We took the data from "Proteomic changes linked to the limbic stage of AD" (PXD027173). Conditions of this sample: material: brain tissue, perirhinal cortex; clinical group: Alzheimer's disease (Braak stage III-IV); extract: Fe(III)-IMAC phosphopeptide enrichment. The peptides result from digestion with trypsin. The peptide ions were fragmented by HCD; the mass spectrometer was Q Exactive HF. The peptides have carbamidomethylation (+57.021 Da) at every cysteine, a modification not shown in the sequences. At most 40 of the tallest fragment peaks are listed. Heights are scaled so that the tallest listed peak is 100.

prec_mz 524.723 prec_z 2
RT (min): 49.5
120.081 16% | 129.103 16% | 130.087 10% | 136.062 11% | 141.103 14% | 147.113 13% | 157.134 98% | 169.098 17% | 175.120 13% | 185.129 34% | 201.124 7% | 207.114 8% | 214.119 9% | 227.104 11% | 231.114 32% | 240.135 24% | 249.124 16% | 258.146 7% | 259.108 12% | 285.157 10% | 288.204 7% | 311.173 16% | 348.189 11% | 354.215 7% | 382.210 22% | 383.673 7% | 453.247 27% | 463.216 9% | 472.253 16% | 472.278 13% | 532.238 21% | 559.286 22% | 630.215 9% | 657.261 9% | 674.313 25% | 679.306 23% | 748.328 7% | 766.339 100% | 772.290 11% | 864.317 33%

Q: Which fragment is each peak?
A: 147.113: y1 +K; 348.189: y4 +GGS; 463.216: y5 +D; 630.215: y6 +S[Phospho]; 864.317: y8 +SF; 185.129: b2 +AL; 129.103: y1-H2O; 130.087: y1-NH3; 532.238: y6-H3PO4; 679.306: y7-H3PO4; 766.339: y8-H3PO4; 383.673: y8-H3PO4++; 157.134: a2; 201.124: int(LS); 120.081: Imm-F

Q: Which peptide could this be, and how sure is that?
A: ALSFS[Phospho]DGGSK
Certainty: confident

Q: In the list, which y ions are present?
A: y1, y4, y5, y6 and y8.

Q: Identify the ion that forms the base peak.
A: m/z 766.339 corresponds to y8-H3PO4, i.e. the last 8 residues (SFSDGGSK), charge 1+ after loss of phosphoric acid.

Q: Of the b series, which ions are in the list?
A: b2.